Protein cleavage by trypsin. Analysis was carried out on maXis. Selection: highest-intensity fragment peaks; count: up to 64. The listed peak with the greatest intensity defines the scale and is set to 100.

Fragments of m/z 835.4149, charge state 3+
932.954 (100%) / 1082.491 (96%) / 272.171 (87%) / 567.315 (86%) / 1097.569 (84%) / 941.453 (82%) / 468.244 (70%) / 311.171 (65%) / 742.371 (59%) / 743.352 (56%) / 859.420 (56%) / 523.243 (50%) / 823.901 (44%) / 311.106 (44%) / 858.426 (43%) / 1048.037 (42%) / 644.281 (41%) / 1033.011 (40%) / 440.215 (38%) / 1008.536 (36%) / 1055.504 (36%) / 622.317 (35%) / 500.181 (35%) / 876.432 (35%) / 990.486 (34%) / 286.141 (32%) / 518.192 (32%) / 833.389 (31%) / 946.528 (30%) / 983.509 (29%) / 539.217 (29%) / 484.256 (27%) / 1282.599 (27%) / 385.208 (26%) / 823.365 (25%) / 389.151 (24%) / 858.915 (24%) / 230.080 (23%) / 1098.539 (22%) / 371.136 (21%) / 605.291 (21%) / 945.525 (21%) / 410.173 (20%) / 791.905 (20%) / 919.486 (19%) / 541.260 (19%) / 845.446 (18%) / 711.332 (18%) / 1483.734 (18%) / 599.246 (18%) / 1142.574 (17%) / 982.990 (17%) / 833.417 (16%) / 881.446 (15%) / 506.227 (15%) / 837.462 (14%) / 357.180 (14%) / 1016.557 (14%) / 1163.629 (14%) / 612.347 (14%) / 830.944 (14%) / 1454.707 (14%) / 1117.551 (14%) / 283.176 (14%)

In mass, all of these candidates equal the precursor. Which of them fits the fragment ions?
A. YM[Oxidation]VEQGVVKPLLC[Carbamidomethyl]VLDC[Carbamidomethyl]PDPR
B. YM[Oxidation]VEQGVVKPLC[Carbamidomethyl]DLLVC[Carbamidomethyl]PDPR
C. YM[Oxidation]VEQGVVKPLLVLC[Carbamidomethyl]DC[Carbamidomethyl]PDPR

Chosen: B (YM[Oxidation]VEQGVVKPLC[Carbamidomethyl]DLLVC[Carbamidomethyl]PDPR). In terms of matched b and y ions, the counts are 13 for A, 15 for B and 13 for C.

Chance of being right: 0.99
Ions assigned: y2 at 272.171, b2 at 311.106, internal LC[Carbamidomethyl]D at 389.151, b3 at 410.173, y4 at 484.256, b4 at 539.217, b11-NH3(2+) at 622.317, y5 at 644.281, y6 at 743.352, y13(2+) at 791.905, b7 at 823.365, b15(2+) at 881.446, y16(2+) at 919.486, y17(2+) at 983.509, y18(2+) at 1048.037, y19(2+) at 1097.569, y12 at 1454.707